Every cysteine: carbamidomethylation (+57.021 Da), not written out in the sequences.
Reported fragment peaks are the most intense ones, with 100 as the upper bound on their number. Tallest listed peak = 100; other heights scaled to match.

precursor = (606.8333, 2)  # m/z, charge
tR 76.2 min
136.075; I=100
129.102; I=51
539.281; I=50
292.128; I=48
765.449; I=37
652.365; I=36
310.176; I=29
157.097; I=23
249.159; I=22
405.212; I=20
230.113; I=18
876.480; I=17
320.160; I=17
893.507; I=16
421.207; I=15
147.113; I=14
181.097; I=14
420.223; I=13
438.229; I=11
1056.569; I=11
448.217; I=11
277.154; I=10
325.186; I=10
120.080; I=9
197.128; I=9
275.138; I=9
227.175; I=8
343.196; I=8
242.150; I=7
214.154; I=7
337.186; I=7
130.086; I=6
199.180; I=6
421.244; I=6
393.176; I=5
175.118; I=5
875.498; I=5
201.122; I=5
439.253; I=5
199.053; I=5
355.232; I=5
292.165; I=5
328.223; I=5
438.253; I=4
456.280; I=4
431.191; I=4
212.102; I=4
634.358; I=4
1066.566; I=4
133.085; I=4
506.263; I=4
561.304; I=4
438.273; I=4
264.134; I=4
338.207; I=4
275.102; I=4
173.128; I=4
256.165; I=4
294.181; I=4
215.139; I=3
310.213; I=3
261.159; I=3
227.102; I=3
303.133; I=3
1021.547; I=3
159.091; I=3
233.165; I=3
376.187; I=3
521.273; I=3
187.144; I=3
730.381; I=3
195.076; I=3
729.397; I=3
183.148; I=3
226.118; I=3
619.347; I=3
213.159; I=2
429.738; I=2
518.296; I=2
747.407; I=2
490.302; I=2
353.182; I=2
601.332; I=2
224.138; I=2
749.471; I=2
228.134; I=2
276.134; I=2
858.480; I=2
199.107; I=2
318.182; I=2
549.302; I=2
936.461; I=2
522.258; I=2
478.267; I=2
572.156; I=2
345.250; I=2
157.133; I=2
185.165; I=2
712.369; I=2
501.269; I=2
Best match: (carb)-LYQLLTQYK, 0.99
Calculated mass: 1211.6550 Da | Matched intensity: 76% | Cleavages seen: 8 of 8 | From protein: Regulator of microtubule dynamics protein 1 (RMDN1, Q96DB5) | Position in protein: 102-110 | Observed mass: 1211.652 Da
Fragment annotation:
| m/z | ion |
|---|---|
| 136.075 | imm(Y) |
| 129.102 | a1 |
| 539.281 | y4 |
| 292.128 | YQ internal |
| 765.449 | y6 |
| 652.365 | y5 |
| 310.176 | y2 |
| 157.097 | b1 |
| 405.212 | YQL internal |
| 230.113 | TQ internal |
| 876.480 | y7-NH3 |
| 320.160 | b2 |
| 893.507 | y7 |
| 421.207 | y3-NH3 |
| 147.113 | y1 |
| 420.223 | a3 |
| 438.229 | y3 |
| 1056.569 | y8 |
| 448.217 | b3 |
| 325.186 | LTQ-H2O internal |
| 197.128 | LT-H2O internal |
| 227.175 | LL internal |
| 343.196 | LTQ internal |
| 242.150 | QL internal |
| 214.154 | QL-CO internal |
| 130.086 | y1-NH3 |
| 199.180 | LL-CO internal |
| 393.176 | TQY internal |
| 875.498 | y7-H2O |
| 355.232 | QLL internal |
| 292.165 | a2 |
| 328.223 | LLT internal |
| 438.253 | y7-H2O++ |
| 456.280 | QLLT internal |
| 431.191 | b3-NH3 |
| 212.102 | TQ-H2O internal |
| 634.358 | y5-H2O |
| 506.263 | LTQY internal |
| 561.304 | b4 |
| 264.134 | YQ-CO internal |
| 215.139 | LT internal |
| 310.213 | LLT-H2O internal |
| 521.273 | y4-H2O |
| 187.144 | LT-CO internal |
| 518.296 | YQLL internal |
| 522.258 | y4-NH3 |

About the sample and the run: The material is from Homo sapiens. Conditions of this sample: clinical group: histologically normal; time: adult; material: monocytes; extract: basic reversed-phase peptide fractionation; method: basic reversed-phase fractionation, LTQ Orbitrap Elite; fraction: 06. Proteins were cut into peptides with trypsin. The experiment used HCD for fragmentation.